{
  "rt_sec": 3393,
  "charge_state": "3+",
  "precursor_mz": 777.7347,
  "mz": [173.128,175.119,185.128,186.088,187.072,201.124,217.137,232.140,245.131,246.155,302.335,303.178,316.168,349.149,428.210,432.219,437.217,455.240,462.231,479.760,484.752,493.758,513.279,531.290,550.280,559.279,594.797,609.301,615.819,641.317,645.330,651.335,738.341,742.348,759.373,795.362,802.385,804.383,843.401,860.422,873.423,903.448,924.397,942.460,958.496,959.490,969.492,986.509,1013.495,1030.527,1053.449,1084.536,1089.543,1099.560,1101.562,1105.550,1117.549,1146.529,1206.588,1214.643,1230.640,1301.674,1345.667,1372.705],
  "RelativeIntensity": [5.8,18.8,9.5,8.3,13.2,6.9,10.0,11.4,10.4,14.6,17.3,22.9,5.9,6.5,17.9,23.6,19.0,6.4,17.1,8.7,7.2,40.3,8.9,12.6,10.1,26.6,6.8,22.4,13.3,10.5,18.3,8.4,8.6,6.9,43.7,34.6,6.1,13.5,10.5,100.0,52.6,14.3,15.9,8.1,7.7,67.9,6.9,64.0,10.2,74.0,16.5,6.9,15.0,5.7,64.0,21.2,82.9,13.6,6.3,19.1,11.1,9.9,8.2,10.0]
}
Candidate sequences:
1. QRLDGMTALMIAAVTNNVEAGR: 99%
Calculated mass: 2330.1835 Da
Precursor mass error: -0.5 ppm
Intensity explained: 74%
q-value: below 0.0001
Observed mass: 2330.182 Da
Order taken from the database: Q1-D4, G5-T7
Peak identities:
  173.128 VT-CO internal
  175.119 y1
  185.128 AL internal
  201.124 VT internal
  217.137 LM-CO internal
  232.140 y2
  245.131 LM internal
  303.178 y3
  316.168 ALM internal
  428.210 b8-H2O 2+
  432.219 y4
  437.217 b8 2+
  484.752 b9-H2O 2+
  493.758 b9 2+
  513.279 b4
  531.290 y5
  559.279 b10 2+
  615.819 b11 2+
  645.330 y6
  651.335 b12 2+
  742.348 y7-NH3
  759.373 y7
  802.385 b7
  843.401 y8-NH3
  860.422 y8
  873.423 b8
  942.460 y9-NH3
  959.490 y9
  986.509 b9
  1013.495 y10-NH3
  1030.527 y10
  1084.536 y11-NH3
  1101.562 y11
  1117.549 b10
  1214.643 y12
  1230.640 b11
  1301.674 b12
  1372.705 b13

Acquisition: The sample originates from Giardia duodenalis assemblage B. Conditions of this sample: strain: WBC6; material: trophozoites; genotype: wild type (untransfected); medium: modified TYI-S-33. Enzyme used for proteolysis: trypsin. MS2 spectra: HCD, acquired on Q Exactive HF.